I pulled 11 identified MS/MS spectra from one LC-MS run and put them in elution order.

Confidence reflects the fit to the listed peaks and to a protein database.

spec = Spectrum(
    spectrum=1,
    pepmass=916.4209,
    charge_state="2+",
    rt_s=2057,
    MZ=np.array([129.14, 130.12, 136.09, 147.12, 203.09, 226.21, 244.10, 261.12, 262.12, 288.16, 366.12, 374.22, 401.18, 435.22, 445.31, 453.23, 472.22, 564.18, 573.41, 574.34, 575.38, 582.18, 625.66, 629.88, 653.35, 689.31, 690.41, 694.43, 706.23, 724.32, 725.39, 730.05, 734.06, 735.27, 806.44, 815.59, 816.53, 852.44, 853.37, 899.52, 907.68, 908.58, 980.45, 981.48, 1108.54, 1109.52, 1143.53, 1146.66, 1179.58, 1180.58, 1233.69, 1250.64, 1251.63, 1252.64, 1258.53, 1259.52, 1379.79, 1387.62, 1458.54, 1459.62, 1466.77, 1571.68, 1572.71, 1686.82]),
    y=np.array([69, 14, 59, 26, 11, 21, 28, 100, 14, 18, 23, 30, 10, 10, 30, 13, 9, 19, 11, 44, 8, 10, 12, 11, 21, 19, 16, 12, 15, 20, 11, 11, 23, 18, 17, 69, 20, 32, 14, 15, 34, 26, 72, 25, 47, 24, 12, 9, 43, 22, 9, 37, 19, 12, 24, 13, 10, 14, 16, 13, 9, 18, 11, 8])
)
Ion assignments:
- y1-H2O, 129.14
- imm(Y), 136.09
- y1, 147.12
- b2, 203.09
- y2-NH3, 244.10
- y2, 261.12
- b3, 366.12
- y3, 374.22
- b4-H2O, 435.22
- y4, 445.31
- b4, 453.23
- b5-H2O, 564.18
- y5, 574.34
- y5 13C, 575.38
- b5, 582.18
- b11++, 629.88
- b6, 653.35
- y6, 689.31
- b12++, 694.43
- b7-H2O, 706.23
- b7, 724.32
- b7 13C, 725.39
- b13++, 730.05
- y13++, 734.06
- y14-H2O++, 806.44
- y14++, 815.59
- y7, 852.44
- y7 13C, 853.37
- parent-H2O++, 907.68
- y8, 980.45
- y8 13C, 981.48
- y9, 1108.54
- y9 13C, 1109.52
- b10, 1143.53
- y10, 1179.58
- y10 13C, 1180.58
- y11-NH3, 1233.69
- y11, 1250.64
- y11 13C, 1251.63
- b11, 1258.53
- b11 13C, 1259.52
- y12, 1379.79
- b12, 1387.62
- b13, 1458.54
- b13 13C, 1459.62
- y13, 1466.77
- b14, 1571.68
- b14 13C, 1572.71
Proposed sequence: SDYSEAAKQYDEALNK
Confidence: secure
Mods: none; Molecular formula: C78H118N20O31; Neutral mass: 1830.827 Da

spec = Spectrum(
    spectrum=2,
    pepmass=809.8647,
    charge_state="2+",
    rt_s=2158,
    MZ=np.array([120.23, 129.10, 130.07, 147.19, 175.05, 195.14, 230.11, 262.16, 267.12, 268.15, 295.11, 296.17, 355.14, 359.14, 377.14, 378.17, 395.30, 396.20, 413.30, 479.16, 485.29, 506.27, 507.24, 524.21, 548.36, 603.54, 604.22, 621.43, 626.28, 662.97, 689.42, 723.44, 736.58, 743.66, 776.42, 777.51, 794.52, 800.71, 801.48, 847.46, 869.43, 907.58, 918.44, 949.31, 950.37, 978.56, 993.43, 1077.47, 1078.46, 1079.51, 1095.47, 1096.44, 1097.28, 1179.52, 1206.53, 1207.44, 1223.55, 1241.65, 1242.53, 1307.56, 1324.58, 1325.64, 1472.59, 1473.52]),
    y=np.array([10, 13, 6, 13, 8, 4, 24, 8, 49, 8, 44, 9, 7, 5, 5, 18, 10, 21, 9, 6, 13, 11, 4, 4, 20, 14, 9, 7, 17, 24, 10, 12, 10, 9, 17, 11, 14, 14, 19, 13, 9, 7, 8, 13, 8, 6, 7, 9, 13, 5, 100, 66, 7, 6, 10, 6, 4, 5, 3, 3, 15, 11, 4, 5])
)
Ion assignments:
- y1-H2O, 129.10
- y1, 147.19
- y2, 262.16
- a2, 267.12
- b2, 295.11
- y3-NH3, 359.14
- b3-H2O, 378.17
- b3, 396.20
- y4, 479.16
- b4-H2O, 506.27
- b4, 524.21
- y9++, 548.36
- b5-NH3, 604.22
- b5, 621.43
- y5, 626.28
- y11++, 662.97
- y12++, 736.58
- parent-H2O++, 800.71
- y7, 869.43
- b8, 993.43
- y9-H2O, 1077.47
- y9-NH3, 1078.46
- y9-NH3 13C, 1079.51
- y9, 1095.47
- y9 13C, 1096.44
- y10-NH3, 1206.53
- y10-NH3 13C, 1207.44
- y10, 1223.55
- y11-NH3, 1307.56
- y11, 1324.58
- y11 13C, 1325.64
- b12, 1472.59
- b12 13C, 1473.52
Proposed sequence: FFTQPEKDFCNDK
Confidence: probable
Neutral mass: 1617.715 Da

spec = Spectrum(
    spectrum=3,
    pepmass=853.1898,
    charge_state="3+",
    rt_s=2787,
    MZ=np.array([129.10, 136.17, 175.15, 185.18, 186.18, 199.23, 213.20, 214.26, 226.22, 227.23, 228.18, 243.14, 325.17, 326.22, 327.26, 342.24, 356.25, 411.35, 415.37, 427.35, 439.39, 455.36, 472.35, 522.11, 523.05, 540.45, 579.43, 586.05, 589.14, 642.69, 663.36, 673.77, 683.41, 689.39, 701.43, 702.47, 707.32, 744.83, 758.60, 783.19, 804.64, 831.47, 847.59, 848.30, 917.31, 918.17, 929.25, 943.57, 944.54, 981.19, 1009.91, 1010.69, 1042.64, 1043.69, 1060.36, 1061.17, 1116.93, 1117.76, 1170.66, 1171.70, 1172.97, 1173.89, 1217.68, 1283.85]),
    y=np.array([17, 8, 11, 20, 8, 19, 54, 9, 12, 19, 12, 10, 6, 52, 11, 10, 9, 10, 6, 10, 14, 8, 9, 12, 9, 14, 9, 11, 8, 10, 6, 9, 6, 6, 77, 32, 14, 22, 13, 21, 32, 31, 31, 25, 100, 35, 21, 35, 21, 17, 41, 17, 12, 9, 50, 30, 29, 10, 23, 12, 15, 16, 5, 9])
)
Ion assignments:
- y1, 175.15
- a2, 185.18
- b2, 213.20
- b3, 326.22
- a4, 411.35
- y8++, 415.37
- b4, 439.39
- y9++, 472.35
- y10++, 522.11
- b5, 540.45
- b6-H2O or y18+++, 579.43
- y12++, 586.05
- y13++, 642.69
- y21+++, 673.77
- y7, 701.43
- y7 13C, 702.47
- y23+++, 744.83
- b16++, 758.60
- y17++, 804.64
- parent-H2O+++, 847.59
- y19++, 917.31
- b19++, 929.25
- y9, 943.57
- y9 13C, 944.54
- y20++, 981.19
- y21++, 1009.91
- y10, 1042.64
- y10 13C, 1043.69
- y22++, 1060.36
- y23++, 1116.93
- y12, 1170.66
- y12 13C, 1171.70
- y13, 1283.85
Proposed sequence: VLLLTGKPKPAGVLGAVNKPLSATGR
Confidence: secure
Mods: none; Molecular formula: C116H205N33O31; Neutral mass: 2556.548 Da

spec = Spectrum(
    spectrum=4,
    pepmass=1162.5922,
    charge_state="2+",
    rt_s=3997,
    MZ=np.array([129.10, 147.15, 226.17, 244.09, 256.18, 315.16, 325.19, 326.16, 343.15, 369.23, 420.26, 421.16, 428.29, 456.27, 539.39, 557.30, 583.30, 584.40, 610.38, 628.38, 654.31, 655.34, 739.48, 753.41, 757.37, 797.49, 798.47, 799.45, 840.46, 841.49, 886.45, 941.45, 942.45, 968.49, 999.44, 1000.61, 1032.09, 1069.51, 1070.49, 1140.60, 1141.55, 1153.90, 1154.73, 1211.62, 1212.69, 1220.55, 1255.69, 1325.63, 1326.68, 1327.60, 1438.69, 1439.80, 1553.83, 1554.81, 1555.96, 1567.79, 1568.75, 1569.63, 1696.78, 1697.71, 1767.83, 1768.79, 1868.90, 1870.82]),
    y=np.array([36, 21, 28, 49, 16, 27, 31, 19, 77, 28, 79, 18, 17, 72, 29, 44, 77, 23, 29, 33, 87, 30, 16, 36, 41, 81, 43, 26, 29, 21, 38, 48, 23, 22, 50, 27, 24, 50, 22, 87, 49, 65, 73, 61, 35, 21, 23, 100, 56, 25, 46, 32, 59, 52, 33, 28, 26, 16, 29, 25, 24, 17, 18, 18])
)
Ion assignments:
- y1-H2O, 129.10
- y1, 147.15
- b2-H2O, 226.17
- b2, 244.09
- a3, 315.16
- b3-H2O, 325.19
- b3, 343.15
- y4, 420.26
- y4 13C, 421.16
- a4, 428.29
- b4, 456.27
- b5-H2O, 539.39
- b5, 557.30
- y5, 583.30
- y5 13C, 584.40
- b6-H2O, 610.38
- b6, 628.38
- y6, 654.31
- y6 13C, 655.34
- b7-H2O, 739.48
- y7, 753.41
- b7, 757.37
- y8, 840.46
- y8 13C, 841.49
- b8, 886.45
- y9, 941.45
- y9 13C, 942.45
- b9, 999.44
- b9 13C, 1000.61
- y20-H2O++, 1032.09
- y10, 1069.51
- y10 13C, 1070.49
- y11, 1140.60
- y11 13C, 1141.55
- parent-H2O++, 1153.90
- y12, 1211.62
- y12 13C, 1212.69
- b12, 1255.69
- y13, 1325.63
- y13 13C, 1326.68
- y14, 1438.69
- y14 13C, 1439.80
- y15, 1567.79
- y15 13C, 1568.75
- y16, 1696.78
- y16 13C, 1697.71
- y17, 1767.83
- y17 13C, 1768.79
- y18, 1868.90
Proposed sequence: DKVLTAEELNAAQTSVAYGCIK
Confidence: probable
Neutral mass: 2323.170 Da

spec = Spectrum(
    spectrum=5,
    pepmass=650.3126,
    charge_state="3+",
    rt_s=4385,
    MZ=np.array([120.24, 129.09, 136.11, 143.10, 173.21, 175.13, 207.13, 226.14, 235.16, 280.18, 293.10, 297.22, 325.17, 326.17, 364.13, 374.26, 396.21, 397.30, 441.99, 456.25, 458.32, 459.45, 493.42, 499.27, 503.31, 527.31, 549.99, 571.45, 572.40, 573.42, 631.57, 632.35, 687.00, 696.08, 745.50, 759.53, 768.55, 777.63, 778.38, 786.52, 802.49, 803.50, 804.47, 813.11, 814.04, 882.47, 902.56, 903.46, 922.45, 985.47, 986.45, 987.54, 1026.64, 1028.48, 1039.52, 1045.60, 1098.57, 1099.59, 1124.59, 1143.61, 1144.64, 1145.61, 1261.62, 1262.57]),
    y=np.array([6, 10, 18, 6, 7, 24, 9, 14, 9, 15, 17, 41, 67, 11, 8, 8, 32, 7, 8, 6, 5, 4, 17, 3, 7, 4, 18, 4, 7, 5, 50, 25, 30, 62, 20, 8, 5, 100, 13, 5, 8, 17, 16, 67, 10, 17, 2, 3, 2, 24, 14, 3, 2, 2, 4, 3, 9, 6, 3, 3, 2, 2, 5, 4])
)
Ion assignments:
- imm(Y), 136.11
- y1, 175.13
- b2, 226.14
- b5++, 280.18
- a3, 297.22
- b3, 325.17
- y3, 374.26
- b4, 396.21
- b4 13C, 397.30
- y7++, 441.99
- y8++, 493.42
- y4, 503.31
- y9++, 549.99
- y10++, 631.57
- y5, 632.35
- y11-H2O++, 687.00
- y11++, 696.08
- y6, 745.50
- y12-H2O++, 768.55
- y12++, 777.63
- y13++, 813.11
- y7, 882.47
- y8, 985.47
- y8 13C, 986.45
- y9, 1098.57
- y9 13C, 1099.59
- y10, 1261.62
- y10 13C, 1262.57
Proposed sequence: [-17.0265]-QNVAYEYLCHLEEAKR
Confidence: probable
Neutral mass: 1947.916 Da

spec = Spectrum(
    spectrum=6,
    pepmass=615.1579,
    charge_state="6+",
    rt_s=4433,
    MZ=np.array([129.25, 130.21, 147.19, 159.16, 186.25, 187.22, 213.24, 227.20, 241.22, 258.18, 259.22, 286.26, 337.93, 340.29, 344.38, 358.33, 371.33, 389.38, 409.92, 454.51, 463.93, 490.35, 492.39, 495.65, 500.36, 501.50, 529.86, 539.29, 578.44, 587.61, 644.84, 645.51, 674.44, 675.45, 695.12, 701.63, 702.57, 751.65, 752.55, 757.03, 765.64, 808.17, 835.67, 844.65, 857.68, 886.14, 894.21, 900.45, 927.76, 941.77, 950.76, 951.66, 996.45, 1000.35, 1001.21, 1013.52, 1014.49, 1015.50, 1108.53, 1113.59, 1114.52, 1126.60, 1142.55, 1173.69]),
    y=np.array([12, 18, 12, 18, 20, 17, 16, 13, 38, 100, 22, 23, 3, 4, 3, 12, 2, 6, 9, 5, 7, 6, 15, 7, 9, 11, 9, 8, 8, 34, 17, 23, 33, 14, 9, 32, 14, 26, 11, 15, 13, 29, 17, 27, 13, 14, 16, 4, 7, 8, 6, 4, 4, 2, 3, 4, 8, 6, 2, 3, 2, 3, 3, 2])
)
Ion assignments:
- y1, 147.19
- imm(W), 159.16
- a2, 258.18
- b2, 286.26
- y6++, 337.93
- y3-H2O, 371.33
- y3, 389.38
- y4, 490.35
- y10++, 587.61
- y11++, 644.84
- y6, 674.44
- y6 13C, 675.45
- y12++, 701.63
- y13++, 765.64
- y15++, 844.65
- y16++ or b15++, 894.21
- y10, 1173.69
Proposed sequence: WVPEITHHCPKTPFLLVGTQIDLRDDPSTIEK
Confidence: probable
Neutral mass: 3684.904 Da

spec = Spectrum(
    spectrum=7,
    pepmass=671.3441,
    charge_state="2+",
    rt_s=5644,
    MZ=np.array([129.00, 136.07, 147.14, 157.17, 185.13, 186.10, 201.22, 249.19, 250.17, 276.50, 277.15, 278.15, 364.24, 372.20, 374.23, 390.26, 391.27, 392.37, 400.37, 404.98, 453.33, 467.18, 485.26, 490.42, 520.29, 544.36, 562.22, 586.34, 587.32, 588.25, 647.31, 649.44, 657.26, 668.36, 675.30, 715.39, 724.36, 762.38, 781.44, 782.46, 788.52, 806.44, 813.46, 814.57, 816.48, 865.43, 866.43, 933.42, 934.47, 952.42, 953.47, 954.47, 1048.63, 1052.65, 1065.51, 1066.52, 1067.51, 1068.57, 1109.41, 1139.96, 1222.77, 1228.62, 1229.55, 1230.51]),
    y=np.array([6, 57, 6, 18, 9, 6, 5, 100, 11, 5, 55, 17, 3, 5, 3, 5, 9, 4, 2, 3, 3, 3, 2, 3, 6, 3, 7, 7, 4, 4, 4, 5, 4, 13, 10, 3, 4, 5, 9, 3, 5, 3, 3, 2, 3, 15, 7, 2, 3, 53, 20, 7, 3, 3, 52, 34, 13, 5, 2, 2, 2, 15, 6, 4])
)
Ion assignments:
- imm(Y), 136.07
- y1, 147.14
- a2, 249.19
- b2, 277.15
- y2, 278.15
- b3-H2O, 372.20
- y3-NH3, 374.23
- b3, 390.26
- y3, 391.27
- y4, 520.29
- b5-H2O, 562.22
- y5, 649.44
- b6-H2O, 675.30
- y6, 762.38
- y7, 865.43
- y7 13C, 866.43
- b8-H2O, 933.42
- y8, 952.42
- y8 13C, 953.47
- y9, 1065.51
- y9 13C, 1066.52
- y10, 1228.62
- y10 13C, 1229.55
Proposed sequence: IYLSCLEELMK
Confidence: probable
Neutral mass: 1340.674 Da

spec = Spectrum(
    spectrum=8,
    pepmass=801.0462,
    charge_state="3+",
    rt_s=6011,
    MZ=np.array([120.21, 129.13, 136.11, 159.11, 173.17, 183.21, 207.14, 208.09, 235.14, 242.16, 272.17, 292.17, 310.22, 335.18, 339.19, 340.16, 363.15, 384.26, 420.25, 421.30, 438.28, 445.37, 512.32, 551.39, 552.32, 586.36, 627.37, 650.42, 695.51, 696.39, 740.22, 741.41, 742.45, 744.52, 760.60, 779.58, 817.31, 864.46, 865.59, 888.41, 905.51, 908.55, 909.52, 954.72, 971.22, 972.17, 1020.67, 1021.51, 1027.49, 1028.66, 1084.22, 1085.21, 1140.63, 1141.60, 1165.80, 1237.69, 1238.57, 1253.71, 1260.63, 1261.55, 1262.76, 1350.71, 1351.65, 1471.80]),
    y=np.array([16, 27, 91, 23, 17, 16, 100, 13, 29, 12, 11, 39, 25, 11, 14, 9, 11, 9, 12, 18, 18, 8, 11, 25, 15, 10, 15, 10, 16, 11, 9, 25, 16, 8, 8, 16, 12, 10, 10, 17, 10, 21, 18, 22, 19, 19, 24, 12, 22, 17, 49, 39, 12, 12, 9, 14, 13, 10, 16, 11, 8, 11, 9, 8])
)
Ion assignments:
- y1-H2O, 129.13
- imm(Y), 136.11
- a2, 207.14
- b2, 235.14
- b3, 292.17
- y2, 310.22
- a4, 335.18
- b4, 363.15
- y3-H2O, 420.25
- y3, 438.28
- y4, 551.39
- y5, 650.42
- y12++, 741.41
- y6, 779.58
- y7, 908.55
- y16++, 954.72
- y19++, 1084.22
- y20++, 1165.80
- y10, 1237.69
- y10 13C, 1238.57
- y11, 1350.71
- y11 13C, 1351.65
Proposed sequence: AYGAMVSCHMLSELEEVIQYK
Confidence: probable
Neutral mass: 2400.117 Da

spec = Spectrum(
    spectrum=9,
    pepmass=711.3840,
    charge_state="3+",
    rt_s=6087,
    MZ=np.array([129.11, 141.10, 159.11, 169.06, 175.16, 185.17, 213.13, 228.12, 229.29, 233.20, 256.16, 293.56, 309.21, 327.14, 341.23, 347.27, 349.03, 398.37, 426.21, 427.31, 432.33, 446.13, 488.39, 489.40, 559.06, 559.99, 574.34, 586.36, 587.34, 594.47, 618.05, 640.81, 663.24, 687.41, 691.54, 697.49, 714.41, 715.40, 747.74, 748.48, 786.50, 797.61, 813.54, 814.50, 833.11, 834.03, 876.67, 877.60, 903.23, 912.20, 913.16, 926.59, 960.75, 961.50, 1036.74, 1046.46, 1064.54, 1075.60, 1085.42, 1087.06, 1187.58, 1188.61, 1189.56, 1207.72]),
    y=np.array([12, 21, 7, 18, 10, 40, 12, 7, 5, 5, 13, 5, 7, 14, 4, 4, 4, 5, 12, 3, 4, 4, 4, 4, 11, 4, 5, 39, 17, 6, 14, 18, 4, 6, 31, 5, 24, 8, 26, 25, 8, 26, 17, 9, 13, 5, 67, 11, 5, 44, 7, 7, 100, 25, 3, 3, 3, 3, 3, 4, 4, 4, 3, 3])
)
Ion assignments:
- y1, 175.16
- a2, 185.17
- b2, 213.13
- y8++, 488.39
- y11++, 618.05
- y18+++, 640.81
- y12++, 691.54
- y6, 747.74
- y14++, 797.61
- y15++, 833.11
- y7 or y16++, 876.67
- y17-H2O++, 903.23
- y17++, 912.20
- y18++, 960.75
Proposed sequence: VIPASAVIFGMAVECAEIRR
Confidence: probable
Neutral mass: 2131.130 Da

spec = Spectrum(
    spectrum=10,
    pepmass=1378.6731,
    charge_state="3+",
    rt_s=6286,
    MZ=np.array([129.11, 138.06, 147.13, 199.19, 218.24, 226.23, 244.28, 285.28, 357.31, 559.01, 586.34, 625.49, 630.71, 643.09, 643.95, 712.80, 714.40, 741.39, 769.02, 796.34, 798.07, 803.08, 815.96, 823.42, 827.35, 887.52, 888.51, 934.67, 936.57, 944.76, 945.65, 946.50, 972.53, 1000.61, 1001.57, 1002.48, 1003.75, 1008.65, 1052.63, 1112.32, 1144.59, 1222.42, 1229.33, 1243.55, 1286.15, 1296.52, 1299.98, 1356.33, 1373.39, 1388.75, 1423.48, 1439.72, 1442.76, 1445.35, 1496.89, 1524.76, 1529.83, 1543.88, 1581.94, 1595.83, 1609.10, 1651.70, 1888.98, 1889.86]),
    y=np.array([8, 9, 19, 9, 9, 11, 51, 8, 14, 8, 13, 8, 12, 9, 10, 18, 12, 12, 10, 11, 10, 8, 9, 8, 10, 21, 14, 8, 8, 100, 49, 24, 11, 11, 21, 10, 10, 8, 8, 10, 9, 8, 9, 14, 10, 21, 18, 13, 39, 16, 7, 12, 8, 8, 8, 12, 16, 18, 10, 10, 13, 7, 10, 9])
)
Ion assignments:
- y1, 147.13
- y2-H2O, 226.23
- y2, 244.28
- b2, 285.28
- y3, 357.31
- b11++, 712.80
- b12++, 769.02
- y9, 972.53
- y11, 1144.59
- y24++, 1243.55
- b22++, 1296.52
- y25++, 1299.98
- y26++, 1356.33
- b24++, 1388.75
- b11, 1423.48
- y15, 1543.88
- b28++, 1581.94
Proposed sequence: RQEYMQNCEQLLLGSSQAFQHVGQTLGDMAGQEVLPK
Confidence: probable
Neutral mass: 4132.997 Da

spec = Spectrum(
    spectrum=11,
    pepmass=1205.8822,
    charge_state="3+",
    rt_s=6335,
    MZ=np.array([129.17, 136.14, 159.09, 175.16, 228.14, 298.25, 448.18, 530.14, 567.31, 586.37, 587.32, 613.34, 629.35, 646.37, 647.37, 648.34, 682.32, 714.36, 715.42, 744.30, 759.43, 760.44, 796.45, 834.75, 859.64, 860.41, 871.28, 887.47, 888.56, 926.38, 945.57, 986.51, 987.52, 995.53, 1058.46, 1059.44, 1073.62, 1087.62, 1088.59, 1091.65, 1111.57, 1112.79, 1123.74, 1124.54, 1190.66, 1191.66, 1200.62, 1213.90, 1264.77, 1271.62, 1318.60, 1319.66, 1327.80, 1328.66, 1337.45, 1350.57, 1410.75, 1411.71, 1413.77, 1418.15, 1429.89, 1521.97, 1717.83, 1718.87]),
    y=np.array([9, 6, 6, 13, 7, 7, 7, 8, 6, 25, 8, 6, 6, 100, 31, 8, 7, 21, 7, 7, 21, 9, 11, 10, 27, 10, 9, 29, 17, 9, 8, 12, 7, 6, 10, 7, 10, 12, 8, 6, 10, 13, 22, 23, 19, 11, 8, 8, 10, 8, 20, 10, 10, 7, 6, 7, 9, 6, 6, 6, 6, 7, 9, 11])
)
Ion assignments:
- imm(W), 159.09
- y1, 175.16
- y5-NH3, 629.35
- y5, 646.37
- y5 13C, 647.37
- b6, 682.32
- y6, 759.43
- y6 13C, 760.44
- b7, 796.45
- y7, 887.47
- y7 13C, 888.56
- b8-NH3, 926.38
- y8, 986.51
- y8 13C, 987.52
- b9, 1058.46
- b9 13C, 1059.44
- y9, 1087.62
- y9 13C, 1088.59
- y10, 1190.66
- y10 13C, 1191.66
- b22++, 1213.90
- b11, 1318.60
- b11 13C, 1319.66
- y24++, 1337.45
- y25++, 1410.75
Proposed sequence: LTHNCLNFDFIGTSTDESSDDLCTVQIPTSWR
Confidence: probable
Neutral mass: 3614.625 Da

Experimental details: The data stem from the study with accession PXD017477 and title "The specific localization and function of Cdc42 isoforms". Species: Homo sapiens. enzyme=trypsin. MS instrument: Orbitrap Fusion | fragmentation: HCD. Fragments were measured at unit resolution, so match them within 0.5 m/z.